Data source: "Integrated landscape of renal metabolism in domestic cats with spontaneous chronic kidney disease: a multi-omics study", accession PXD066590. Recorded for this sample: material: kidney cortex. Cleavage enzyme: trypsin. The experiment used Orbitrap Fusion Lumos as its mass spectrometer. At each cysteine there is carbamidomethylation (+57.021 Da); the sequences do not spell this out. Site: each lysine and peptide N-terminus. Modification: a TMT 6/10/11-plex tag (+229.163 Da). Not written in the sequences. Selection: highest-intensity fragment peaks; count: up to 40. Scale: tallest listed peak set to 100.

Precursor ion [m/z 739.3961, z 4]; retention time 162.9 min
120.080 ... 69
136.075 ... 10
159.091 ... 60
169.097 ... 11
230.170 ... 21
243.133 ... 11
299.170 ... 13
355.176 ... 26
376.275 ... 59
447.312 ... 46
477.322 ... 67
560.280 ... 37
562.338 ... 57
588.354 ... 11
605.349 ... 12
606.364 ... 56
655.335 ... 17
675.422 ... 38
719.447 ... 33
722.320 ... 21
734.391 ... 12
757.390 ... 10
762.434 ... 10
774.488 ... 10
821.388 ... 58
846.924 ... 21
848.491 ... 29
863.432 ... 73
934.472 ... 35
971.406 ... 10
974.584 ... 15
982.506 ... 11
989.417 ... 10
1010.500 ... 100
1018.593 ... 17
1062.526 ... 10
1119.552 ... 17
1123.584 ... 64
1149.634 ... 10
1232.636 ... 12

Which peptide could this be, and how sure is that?
M[Oxidation]EESVIQGLFQQGLMGIEIETK
Confidence: 99%

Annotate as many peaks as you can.
376.275 is y(1) | 477.322 is y(2) | 606.364 is y(3) | 719.447 is y(4) | 848.491 is y(5) | 1018.593 is y(7) | 1149.634 is y(8) | 722.320 is b(4) | 821.388 is b(5) | 934.472 is b(6) | 1062.526 is b(7) | 1119.552 is b(8) | 1232.636 is b(9) | 588.354 is y(3)-H2O | 757.390 is b(5)-CH4SO | 243.133 is internal IE | 299.170 is internal IQG | 120.080 is Imm-F | 230.170 is intact tag

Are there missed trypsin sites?
No site was missed.

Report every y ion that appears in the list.
y1, y2, y3, y4, y5, y7 and y8.